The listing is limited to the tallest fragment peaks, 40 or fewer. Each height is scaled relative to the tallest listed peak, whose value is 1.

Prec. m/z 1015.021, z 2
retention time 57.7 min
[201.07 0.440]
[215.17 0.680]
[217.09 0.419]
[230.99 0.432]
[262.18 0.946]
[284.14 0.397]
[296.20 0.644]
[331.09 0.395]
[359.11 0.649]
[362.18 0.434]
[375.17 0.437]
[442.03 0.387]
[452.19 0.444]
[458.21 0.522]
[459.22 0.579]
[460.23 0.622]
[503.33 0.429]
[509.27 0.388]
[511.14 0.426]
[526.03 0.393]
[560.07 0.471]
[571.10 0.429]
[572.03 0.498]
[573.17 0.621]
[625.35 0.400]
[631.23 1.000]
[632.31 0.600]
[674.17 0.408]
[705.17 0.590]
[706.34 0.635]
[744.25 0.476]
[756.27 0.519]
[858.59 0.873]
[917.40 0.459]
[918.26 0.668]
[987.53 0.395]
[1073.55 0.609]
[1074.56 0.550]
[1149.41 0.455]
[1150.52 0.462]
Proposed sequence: LTVSSSM[Oxidation]SFSELIQQISR
Conf.: 90%
Formula: C86H145N23O31S
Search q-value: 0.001
Protein: Dimodular nonribosomal peptide synthase (dhbF, P45745)
Residues: 299-316
Protein's organism: Bacillus subtilis
Neutral mass: 2028.027 Da
Order not shown by the fragments: L1-T2, S4-F9, S10-L12, S17-R18
Peaks accounted for:
[201.07 0.440] unassigned
[215.17 0.680] b2
[217.09 0.419] unassigned
[230.99 0.432] unassigned
[262.18 0.946] y2
[284.14 0.397] unassigned
[296.20 0.644] b3-H2O
[331.09 0.395] unassigned
[359.11 0.649] unassigned
[362.18 0.434] unassigned
[375.17 0.437] y3
[442.03 0.387] unassigned
[452.19 0.444] unassigned
[458.21 0.522] unassigned
[459.22 0.579] unassigned
[460.23 0.622] unassigned
[503.33 0.429] y4
[509.27 0.388] unassigned
[511.14 0.426] unassigned
[526.03 0.393] unassigned
[560.07 0.471] unassigned
[571.10 0.429] unassigned
[572.03 0.498] unassigned
[573.17 0.621] unassigned
[625.35 0.400] unassigned
[631.23 1.000] y5
[632.31 0.600] unassigned
[674.17 0.408] unassigned
[705.17 0.590] unassigned
[706.34 0.635] unassigned
[744.25 0.476] y6
[756.27 0.519] unassigned
[858.59 0.873] y15(2+)
[917.40 0.459] unassigned
[918.26 0.668] unassigned
[987.53 0.395] unassigned
[1073.55 0.609] y9
[1074.56 0.550] unassigned
[1149.41 0.455] unassigned
[1150.52 0.462] unassigned

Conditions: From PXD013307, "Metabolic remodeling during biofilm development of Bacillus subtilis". The sample analysed here came from Bacillus subtilis subsp. subtilis NCIB 3610 = ATCC 6051 = DSM 10. Conditions of this sample: strain: NCIB 3610; material: pellicle biofilm cells; time: 28 h. The enzyme used for digestion was trypsin. The technique used to fragment the peptides was HCD. The fragment scans are low resolution (about ±0.5 m/z).